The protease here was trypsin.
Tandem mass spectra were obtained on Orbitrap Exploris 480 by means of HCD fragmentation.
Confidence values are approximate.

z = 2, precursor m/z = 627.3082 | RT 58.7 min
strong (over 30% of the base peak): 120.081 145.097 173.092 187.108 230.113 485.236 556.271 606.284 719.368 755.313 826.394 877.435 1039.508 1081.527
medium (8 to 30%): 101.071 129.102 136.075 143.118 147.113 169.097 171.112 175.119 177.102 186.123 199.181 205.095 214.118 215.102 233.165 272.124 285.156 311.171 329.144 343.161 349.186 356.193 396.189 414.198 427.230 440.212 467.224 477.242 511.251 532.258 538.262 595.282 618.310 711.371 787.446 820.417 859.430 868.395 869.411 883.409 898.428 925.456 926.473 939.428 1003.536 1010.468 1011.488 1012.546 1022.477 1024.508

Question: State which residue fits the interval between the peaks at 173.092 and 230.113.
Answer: The spacing comes out at 57.021. That corresponds to glycine (G), residue mass 57.021.

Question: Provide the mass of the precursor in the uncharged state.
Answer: Neutral mass = 2 × (m/z − 1.00728) = 1252.602 Da.

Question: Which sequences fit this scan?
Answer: {"TAGFGTLETNSR": "99%"}

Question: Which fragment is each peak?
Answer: F immonium at 120.081 | a2 at 145.097 | b2 at 173.092 | y1 at 175.119 | b3 at 230.113 | y4 at 477.242 | y10-H2O^2 at 532.258 | y5 at 606.284 | p-H2O^2 at 618.310 | y6 at 719.368 | y7 at 820.417 | y8-H2O at 859.430 | y8 at 877.435 | y9 at 1024.508 | y10 at 1081.527

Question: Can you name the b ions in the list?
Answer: b2 and b3.

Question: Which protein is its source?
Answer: RepB replication protein (repBp10, Q1M8C3, Rhizobium johnstonii), residues 248 to 259.

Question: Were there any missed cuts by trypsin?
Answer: None were missed.

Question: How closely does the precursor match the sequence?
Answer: The calculated m/z is 627.3097, so the error is -2.3 ppm.